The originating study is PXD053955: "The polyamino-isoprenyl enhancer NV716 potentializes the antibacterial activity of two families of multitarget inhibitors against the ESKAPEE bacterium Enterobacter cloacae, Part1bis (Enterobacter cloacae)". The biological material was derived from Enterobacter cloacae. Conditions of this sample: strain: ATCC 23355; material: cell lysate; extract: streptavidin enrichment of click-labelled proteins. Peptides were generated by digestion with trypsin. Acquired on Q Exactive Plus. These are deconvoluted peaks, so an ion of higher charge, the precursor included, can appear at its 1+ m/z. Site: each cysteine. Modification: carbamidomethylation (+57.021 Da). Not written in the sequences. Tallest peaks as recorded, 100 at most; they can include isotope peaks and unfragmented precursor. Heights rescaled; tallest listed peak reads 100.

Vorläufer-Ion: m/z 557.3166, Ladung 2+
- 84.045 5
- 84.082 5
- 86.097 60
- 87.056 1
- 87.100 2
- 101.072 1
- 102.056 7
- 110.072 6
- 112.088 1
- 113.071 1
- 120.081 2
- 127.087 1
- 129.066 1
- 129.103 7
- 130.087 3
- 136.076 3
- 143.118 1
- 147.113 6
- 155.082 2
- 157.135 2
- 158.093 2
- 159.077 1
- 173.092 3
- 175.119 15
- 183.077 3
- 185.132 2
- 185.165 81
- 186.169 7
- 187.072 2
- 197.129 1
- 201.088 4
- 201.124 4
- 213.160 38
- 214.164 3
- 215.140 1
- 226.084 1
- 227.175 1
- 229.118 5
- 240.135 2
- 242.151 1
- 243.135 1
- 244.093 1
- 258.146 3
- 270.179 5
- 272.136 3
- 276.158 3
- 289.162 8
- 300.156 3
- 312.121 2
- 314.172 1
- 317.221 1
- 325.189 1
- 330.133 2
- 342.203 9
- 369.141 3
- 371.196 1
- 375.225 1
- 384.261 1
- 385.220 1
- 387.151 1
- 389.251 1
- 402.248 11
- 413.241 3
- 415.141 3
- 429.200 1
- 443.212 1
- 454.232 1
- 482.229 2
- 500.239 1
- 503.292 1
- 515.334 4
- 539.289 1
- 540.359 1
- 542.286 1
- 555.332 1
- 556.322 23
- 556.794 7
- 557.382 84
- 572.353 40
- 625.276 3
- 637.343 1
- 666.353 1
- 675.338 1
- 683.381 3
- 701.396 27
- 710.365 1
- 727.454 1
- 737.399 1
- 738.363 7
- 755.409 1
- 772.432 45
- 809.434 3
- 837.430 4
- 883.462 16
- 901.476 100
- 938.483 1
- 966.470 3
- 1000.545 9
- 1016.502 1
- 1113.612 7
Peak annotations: 175.119 [y1]; 289.162 [y2]; 402.248 [y3]; 515.334 [y4]; 572.353 [y5]; 701.396 [y6]; 772.432 [y7]; 901.476 [y8]; 1000.545 [y9]; 213.160 [b2]; 342.203 [b3]; 413.241 [b4]; 542.286 [b5]; 158.093 [y1-NH3]; 272.136 [y2-NH3]; 385.220 [y3-NH3]; 555.332 [y5-NH3]; 683.381 [y6-H2O]; 755.409 [y7-NH3]; 883.462 [y8-H2O]; 185.165 [a2]; 159.077 [int EG-CO]; 173.092 [int EA-CO]; 183.077 [int EA-H2O]; 187.072 [int EG]; 201.088 [int EA]; 201.124 [int VE-CO]; 227.175 [int LI]; 229.118 [int VE]; 300.156 [int VEA]; 312.121 [int EAE-H2O]; 330.133 [int EAE]; 371.196 [int AEGL]; 387.151 [int EAEG]; 429.200 [int VEAE]; 84.045 [immonium E-H2O]; 86.097 [immonium L/I]; 87.056 [immonium N]; 102.056 [immonium E]; 112.088 [immonium R-NH3]; 87.100 [immonium L/I 13C]; 186.169 [a2 13C]; 214.164 [b2 13C]
Peptide call: LVEAEGLINR
P(correct): 99%
Chemical formula: C48H84N14O16
Calculated monoisotopic mass: 1112.6190 Da
Intensity explained: 70%
Protein match: Dihydroorotate dehydrogenase (quinone) (pyrD, A0A4Q2E839)
Precursor neutral mass: 1112.619 Da